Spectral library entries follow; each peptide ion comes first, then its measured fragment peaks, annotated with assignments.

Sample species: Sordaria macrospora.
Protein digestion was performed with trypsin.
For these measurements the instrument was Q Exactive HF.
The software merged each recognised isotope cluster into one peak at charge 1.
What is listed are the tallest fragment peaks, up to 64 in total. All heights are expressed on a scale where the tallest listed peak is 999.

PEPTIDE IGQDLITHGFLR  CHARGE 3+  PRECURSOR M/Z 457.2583
101.072 <79> <Q immonium>;
110.072 <79> <H immonium>;
120.081 <71> <F immonium>;
129.067 <44>;
129.103 <60>;
130.087 <38>;
136.076 <149>;
143.118 <71> <a2>;
147.044 <53>;
147.113 <87>;
159.077 <51>;
159.092 <43>;
169.061 <99>;
171.113 <116> <b2>;
175.119 <208> <y1>;
183.113 <119>;
185.165 <100>;
186.088 <155> <int GQ>;
187.071 <55>;
199.181 <83> <int LI-28>;
201.124 <148> <int DL-28>;
202.087 <173>;
211.107 <90>;
213.160 <60>;
227.176 <45> <int LI>;
229.118 <145> <int DL>;
230.082 <36>;
239.114 <44> <int TH>;
244.093 <69> <int QD>;
260.198 <47>;
265.119 <39>;
266.122 <45>;
284.089 <128>;
288.204 <33> <y2>;
301.116 <401> <int GQD>;
301.155 <64>;
329.146 <45>;
332.151 <36>;
342.203 <34> <int DLI>;
347.160 <63>;
357.177 <62> <int QDL>;
369.177 <63>;
386.205 <78> <a4>;
397.172 <58> <b4-17>;
414.200 <124> <b4>;
482.264 <42>;
492.294 <370> <y4>;
503.282 <60>;
527.286 <33> <b5>;
589.335 <82>;
591.327 <51> <y10-18^2>;
611.322 <57>;
616.369 <109>;
628.842 <175> <y11^2>;
629.352 <656> <y5>;
702.415 <144>;
729.456 <38>;
730.401 <999> <y6>;
843.486 <488> <y7>;
913.471 <91>;
956.569 <229> <y8>;
1071.597 <346> <y9>;
1182.634 <134> <y10-17>;
1239.652 <82> <y11-17>
Chance of being right: 0.99

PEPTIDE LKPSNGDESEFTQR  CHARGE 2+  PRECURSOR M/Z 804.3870
129.103 <355>;
157.097 <33> <int PS-28>;
175.119 <33> <y1>;
185.092 <43> <int PS>;
197.164 <12>;
225.160 <12> <b2-17>;
242.186 <42> <b2>;
254.151 <18>;
281.125 <19> <int PSN-18>;
299.135 <25> <int PSN>;
303.178 <15> <y2>;
404.226 <32> <y3>;
471.184 <38> <int PSNGD>;
551.295 <54> <y4>;
600.231 <10> <int PSNGDE>;
674.794 <31> <y12-18^2>;
680.339 <20> <y5>;
767.371 <80> <y6>;
878.401 <12> <y7-18>;
896.412 <93> <y7>;
1011.439 <33> <y8>;
1068.461 <89> <y9>;
1182.503 <114> <y10>;
1251.528 <17> <y11-18>;
1252.515 <13> <y11-17>;
1269.534 <122> <y11>;
1279.510 <26>;
1332.623 <15>;
1348.575 <28> <y12-18>;
1349.565 <91> <y12-17>;
1366.588 <999> <y12>;
1368.580 <10>;
1476.668 <32> <y13-18>;
1494.684 <88> <y13>;
1608.778 <68>
Chance of being right: 0.99

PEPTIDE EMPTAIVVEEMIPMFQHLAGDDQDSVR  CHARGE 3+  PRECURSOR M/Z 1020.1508
226.119 <18>;
233.096 <38> <a2>;
252.135 <91> <int PTA-18>;
259.092 <23> <int EE>;
261.091 <32> <b2>;
270.145 <109> <int PTA>;
297.156 <19>;
355.235 <67>;
358.162 <43> <int VEE>;
360.139 <29>;
361.220 <57> <y3>;
383.229 <102> <int PTAI>;
390.133 <34> <int EEM>;
423.170 <46>;
441.178 <19> <b4-18>;
457.229 <28> <int VVEE>;
482.300 <71> <int PTAIV>;
489.200 <40> <int VEEM>;
494.206 <63>;
504.227 <27> <int PMFQ>;
512.207 <63>;
530.228 <34> <b5>;
581.370 <22> <int PTAIVV>;
588.271 <32>;
602.287 <30>;
604.306 <71> <y5>;
625.298 <44> <b6-18>;
641.278 <28>;
643.311 <48> <b6>;
656.288 <38>;
701.357 <37>;
719.332 <67> <y6>;
724.366 <21> <b7-18>;
742.385 <29> <b7>;
744.352 <18> <y13^2>;
754.372 <39> <int PMFQHL>;
834.357 <18> <y7>;
839.447 <26>;
841.441 <17>;
891.381 <88> <y8>;
962.418 <143> <y9>;
970.492 <18> <b9>;
997.475 <24>;
1075.504 <99> <y10>;
1159.043 <50> <y20^2>;
1208.580 <46> <y21^2>;
1212.563 <130> <y11>;
1323.589 <29> <y12-17>;
1340.619 <44> <y12>;
1487.683 <44> <y13>;
1697.766 <40> <y15-18>;
1715.784 <999> <y15>;
1828.869 <92> <y16>;
1959.906 <62> <y17>;
2039.061 <52>;
2041.009 <21>;
2088.951 <67> <y18>;
2200.988 <24>;
2217.992 <110> <y19>;
2318.059 <113>;
2417.125 <118>;
2529.210 <59> <y22>;
2600.262 <33> <y23>;
2797.333 <20>
Chance of being right: 0.99